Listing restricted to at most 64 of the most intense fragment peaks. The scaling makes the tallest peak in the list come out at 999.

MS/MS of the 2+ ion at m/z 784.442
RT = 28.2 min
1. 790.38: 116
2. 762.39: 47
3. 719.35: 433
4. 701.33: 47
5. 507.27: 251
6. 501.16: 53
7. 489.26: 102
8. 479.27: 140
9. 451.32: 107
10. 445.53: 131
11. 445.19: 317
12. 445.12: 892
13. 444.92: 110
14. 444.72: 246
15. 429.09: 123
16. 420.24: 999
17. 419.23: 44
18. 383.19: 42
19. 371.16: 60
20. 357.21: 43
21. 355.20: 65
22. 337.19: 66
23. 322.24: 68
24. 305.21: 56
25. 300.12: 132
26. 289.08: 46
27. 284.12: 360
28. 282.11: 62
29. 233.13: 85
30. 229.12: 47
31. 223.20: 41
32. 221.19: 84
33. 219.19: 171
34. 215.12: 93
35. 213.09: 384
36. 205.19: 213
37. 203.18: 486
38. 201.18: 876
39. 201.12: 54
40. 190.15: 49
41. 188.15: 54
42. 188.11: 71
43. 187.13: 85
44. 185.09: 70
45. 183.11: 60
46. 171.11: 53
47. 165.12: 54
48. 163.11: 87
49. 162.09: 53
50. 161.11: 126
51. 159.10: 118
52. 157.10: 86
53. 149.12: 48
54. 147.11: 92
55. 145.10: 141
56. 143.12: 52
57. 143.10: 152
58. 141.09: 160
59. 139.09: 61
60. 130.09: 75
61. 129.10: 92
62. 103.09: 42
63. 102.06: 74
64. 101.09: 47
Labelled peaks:
mz,ion
102.06,imm E
282.11,internal-SPD-H2O
284.12,internal-PDA
300.12,internal-SPD
305.21,tag ion
371.16,internal-SPDA
383.19,internal-PDAV
420.24,b1
451.32,y1
479.27,a2
489.26,b2-H2O
507.27,b2
701.33,b4-H2O
719.35,b4
762.39,a5
790.38,b5
Interpretation: (+304.21)-DSPDAVEVK(+304.21)
Conf.: 0.99
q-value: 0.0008
From protein: General transcription factor II-I repeat domain-containing protein 1 (Gtf2ird1, A0A0G2K5X2)
Stretches of unproven order: P3-D4, V6-V8

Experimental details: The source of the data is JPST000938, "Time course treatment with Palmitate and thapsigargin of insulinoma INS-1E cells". The sample is from Rattus rattus. Digestion enzyme: trypsin. The instrument was LTQ Orbitrap Velos, and the fragmentation method was HCD.